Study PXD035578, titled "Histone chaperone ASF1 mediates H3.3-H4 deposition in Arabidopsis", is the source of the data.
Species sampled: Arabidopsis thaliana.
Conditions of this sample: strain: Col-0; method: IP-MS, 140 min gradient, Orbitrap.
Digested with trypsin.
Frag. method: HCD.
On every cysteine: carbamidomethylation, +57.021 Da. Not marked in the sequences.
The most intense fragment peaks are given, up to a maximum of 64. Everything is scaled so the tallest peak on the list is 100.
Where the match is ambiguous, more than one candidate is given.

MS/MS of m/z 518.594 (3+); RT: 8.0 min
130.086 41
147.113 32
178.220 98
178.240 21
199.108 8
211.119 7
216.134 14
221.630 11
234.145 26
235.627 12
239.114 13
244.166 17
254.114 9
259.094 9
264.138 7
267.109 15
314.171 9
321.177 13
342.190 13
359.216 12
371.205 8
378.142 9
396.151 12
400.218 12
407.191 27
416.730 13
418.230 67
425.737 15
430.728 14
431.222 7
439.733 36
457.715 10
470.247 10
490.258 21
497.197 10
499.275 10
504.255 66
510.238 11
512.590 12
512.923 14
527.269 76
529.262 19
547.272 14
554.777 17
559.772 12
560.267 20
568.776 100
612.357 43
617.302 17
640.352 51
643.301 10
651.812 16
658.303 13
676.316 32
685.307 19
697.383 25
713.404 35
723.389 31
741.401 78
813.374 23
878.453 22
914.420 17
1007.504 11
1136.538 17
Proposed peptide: RANQGLTHEEPSSK
Confidence: 99%
Mods: none
Share of listed intensity explained: 79%
Precursor neutral mass: 1552.760 Da
Residues whose order the peaks leave open: R1-N3
Peak identities: 147.113: y1 | 234.145: y2 | 321.177: y3 | 418.230: y4 | 547.272: y5 | 676.316: y6 | 813.374: y7 | 407.191: y7++ | 914.420: y8 | 457.715: y8++ | 342.190: b3 | 470.247: b4 | 235.627: b4++ | 527.269: b5 | 264.138: b5++ | 640.352: b6 | 741.401: b7 | 371.205: b7++ | 878.453: b8 | 439.733: b8++ | 1007.504: b9 | 504.255: b9++ | 1136.538: b10 | 568.776: b10++ | 617.302: b11++ | 130.086: y1-NH3 | 216.134: y2-H2O | 400.218: y4-H2O | 529.262: y5-H2O | 658.303: y6-H2O | 211.119: b2-NH3 | 510.238: b5-NH3 | 723.389: b7-H2O | 430.728: b8-H2O++ | 431.222: b8-NH3++ | 559.772: b10-H2O++ | 560.267: b10-NH3++ | 651.812: b12-H2O++ | 499.275: a5 | 612.357: a6 | 713.404: a7 | 512.590: parent-H2O+++ | 512.923: parent-NH3+++ | 239.114: internal-TH | 259.094: internal-EE | 267.109: internal-HE | 378.142: internal-HEE-H2O | 396.151: internal-HEE | 497.197: internal-THEE